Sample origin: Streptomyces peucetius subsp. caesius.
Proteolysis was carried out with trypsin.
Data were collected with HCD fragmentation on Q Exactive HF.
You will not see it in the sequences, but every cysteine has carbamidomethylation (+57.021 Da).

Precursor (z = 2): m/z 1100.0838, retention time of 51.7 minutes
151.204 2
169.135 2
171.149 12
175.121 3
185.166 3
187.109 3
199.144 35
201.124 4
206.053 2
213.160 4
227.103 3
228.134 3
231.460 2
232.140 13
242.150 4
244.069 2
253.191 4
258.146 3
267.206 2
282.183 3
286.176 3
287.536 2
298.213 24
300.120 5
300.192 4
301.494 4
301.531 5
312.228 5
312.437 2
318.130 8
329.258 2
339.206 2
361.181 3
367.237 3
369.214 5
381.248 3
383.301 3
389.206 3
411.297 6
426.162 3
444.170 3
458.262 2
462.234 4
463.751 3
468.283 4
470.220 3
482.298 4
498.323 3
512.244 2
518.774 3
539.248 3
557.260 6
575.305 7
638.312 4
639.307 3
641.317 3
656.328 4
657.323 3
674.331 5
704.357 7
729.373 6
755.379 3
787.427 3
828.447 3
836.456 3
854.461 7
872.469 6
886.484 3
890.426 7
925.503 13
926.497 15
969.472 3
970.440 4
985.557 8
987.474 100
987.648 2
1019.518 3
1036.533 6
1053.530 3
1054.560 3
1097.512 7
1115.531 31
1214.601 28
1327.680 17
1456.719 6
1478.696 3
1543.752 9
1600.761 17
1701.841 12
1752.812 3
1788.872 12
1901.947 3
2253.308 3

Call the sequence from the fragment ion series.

From precursor m/z 1100.0838 and charge 2+, the neutral mass comes to 2198.153 Da.

Beginning at water plus a proton (19.018), read the y ions from the C-terminus:
y1 175.121: +156.103 = R
y2 232.140: +57.019 = G
y3 361.181: +129.041 = E
y4 462.234: +101.053 = T
y5 575.305: +113.071 = L/I
y6 704.357: +129.052 = E
y ion 890.426: +186.069 = a gap that fits W, or A + D, or E + G (order open)
y ion 987.474: +97.048 = P
y ion 1115.531: +128.057 = Q
y ion 1214.601: +99.070 = V
y ion 1327.680: +113.079 = L/I
y ion 1456.719: +129.039 = E
y ion 1543.752: +87.033 = S
y ion 1600.761: +57.009 = G
Last y -> MH+ (whole peptide): 598.40 = residues not identified by this step

Here is the b series, read from the N-terminus and starting from a proton (1.007):
b2 199.144: +198.137 = perhaps V + V
b3 298.213: +99.069 = V
b4 411.297: +113.084 = L/I
b5 498.323: +87.026 = S
b ion 872.469: +374.146 = residues not identified by this step
b ion 985.557: +113.088 = L/I

b 498.323 plus y 1600.761 differs from the neutral mass plus two protons by 101.08 = T

So far the sequence reads [gap 198.137]VLSTGSELVQP[gap 186.069]ELTEGR, with masses in place of the unread parts. Each L may be isoleucine.

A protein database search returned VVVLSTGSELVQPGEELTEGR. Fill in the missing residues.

The gap of 198.137 is VV, calculated 198.137.
The gap of 186.069 is GE, calculated 186.064.
The whole peptide comes to 2198.143 Da, against 2198.153 measured.

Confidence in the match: 99%
Matched peaks: 171.149 a2 | 175.121 y1 | 185.166 int VL-28 | 199.144 b2 | 201.124 int LS | 213.160 int VL | 228.134 int VQ | 232.140 y2 | 282.183 int VLS-18 | 298.213 b3 | 300.192 int VLS | 312.228 int VVL | 361.181 y3 | 383.301 a4 | 411.297 b4 | 462.234 y4 | 498.323 b5 | 575.305 y5 | 704.357 y6 | 854.461 b9-18 | 872.469 b9 | 890.426 y8 | 969.472 y9-18 | 970.440 y9-17 | 985.557 b10 | 987.474 y9 | 1097.512 y10-18 | 1115.531 y10 | 1214.601 y11 | 1327.680 y12 | 1456.719 y13 | 1543.752 y14 | 1600.761 y15 | 1701.841 y16 | 1788.872 y17 | 1901.947 y18